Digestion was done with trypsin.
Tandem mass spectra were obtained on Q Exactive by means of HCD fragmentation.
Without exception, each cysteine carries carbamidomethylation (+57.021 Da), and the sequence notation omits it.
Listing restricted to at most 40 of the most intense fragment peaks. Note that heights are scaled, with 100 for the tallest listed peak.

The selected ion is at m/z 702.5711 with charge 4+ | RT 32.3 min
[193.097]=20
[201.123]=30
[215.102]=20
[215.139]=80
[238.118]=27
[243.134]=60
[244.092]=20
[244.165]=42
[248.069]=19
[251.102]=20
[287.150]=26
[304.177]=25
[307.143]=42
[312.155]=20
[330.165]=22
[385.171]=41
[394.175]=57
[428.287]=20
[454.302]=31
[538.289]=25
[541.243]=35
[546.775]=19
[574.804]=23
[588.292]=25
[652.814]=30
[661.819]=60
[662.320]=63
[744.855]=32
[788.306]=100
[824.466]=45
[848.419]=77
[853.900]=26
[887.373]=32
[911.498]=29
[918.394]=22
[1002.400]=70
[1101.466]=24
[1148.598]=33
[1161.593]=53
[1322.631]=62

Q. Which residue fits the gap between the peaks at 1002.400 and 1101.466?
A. Spacing 99.066 -> valine (V), residue mass 99.068.

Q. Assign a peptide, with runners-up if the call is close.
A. FRPHYFPFTEPSAEVDVSCFSCK [0.99]

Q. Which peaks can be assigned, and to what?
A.
307.14	y2
394.18	y3
541.24	y4
788.31	y6
887.37	y7
1002.40	y8
1101.47	y9
304.18	b2
538.29	b4
848.42	b6
546.78	b8++
1322.63	b10
661.82	b10++
853.90	b14++
287.15	b2-NH3
588.29	b9-H2O++
652.81	b10-H2O++
744.86	b12-H2O++
215.10	int VD
248.07	int SC
385.17	int EPSA
662.32	b10++ iso1

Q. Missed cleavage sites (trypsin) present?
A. No missed sites.

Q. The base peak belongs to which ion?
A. You are looking at y6 at m/z 788.306, which corresponds to the last 6 residues (SCFSCK), charge 1+.